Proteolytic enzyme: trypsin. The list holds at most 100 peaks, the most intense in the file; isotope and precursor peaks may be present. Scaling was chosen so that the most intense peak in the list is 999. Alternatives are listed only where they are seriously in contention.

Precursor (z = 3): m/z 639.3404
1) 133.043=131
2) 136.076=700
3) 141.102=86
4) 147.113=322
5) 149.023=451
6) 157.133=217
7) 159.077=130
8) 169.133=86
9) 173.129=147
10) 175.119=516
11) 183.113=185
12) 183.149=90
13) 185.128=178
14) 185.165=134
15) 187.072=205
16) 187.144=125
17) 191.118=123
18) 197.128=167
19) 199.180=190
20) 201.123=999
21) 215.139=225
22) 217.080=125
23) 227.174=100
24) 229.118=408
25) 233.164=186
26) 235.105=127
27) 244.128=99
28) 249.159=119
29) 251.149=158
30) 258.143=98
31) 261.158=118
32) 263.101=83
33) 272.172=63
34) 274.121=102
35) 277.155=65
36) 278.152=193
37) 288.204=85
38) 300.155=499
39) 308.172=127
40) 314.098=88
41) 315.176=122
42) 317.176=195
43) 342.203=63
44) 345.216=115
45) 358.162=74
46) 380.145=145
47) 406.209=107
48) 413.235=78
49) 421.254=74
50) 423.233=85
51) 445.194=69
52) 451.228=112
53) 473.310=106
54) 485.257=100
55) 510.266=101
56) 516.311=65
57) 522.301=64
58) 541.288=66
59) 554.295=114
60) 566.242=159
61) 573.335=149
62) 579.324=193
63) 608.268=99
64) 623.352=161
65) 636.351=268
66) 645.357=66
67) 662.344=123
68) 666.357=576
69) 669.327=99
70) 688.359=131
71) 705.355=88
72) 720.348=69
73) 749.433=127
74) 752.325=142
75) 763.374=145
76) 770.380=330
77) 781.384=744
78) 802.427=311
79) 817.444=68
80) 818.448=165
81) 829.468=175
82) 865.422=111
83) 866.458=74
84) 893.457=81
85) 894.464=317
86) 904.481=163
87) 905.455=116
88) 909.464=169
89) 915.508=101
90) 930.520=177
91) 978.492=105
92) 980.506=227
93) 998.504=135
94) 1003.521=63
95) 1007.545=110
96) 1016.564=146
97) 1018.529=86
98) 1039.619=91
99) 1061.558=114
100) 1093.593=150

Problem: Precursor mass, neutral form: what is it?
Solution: Neutral mass = 3 × (m/z − 1.00728) = 1914.999 Da.

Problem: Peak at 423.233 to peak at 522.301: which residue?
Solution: A residue mass of 99.068, that of valine (V), matches the observed gap of 99.068.

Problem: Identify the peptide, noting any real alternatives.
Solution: IGHLSQLC(cam)LLDSGVFTR - 99%

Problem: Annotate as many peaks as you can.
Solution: immonium C(cam) at 133.043, y1 at 175.119, internal SGV at 244.128, b3 at 308.172, internal LLD at 342.203, y3-17 at 406.209, b4 at 421.254, y3 at 423.233, y4 at 522.301, y5 at 579.324, b6 at 636.351, y6 at 666.357, b7 at 749.433, y7-18 at 763.374, y7 at 781.384, y16-17^2 at 893.457, y8 at 894.464, b8 at 909.464, y9 at 1007.545

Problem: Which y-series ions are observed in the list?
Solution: y1, y3, y4, y5, y6, y7, y8 and y9.

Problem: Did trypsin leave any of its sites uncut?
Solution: Count: 0.

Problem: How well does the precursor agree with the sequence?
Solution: Referenced to the computed m/z of 639.3401, the error is +0.4 ppm.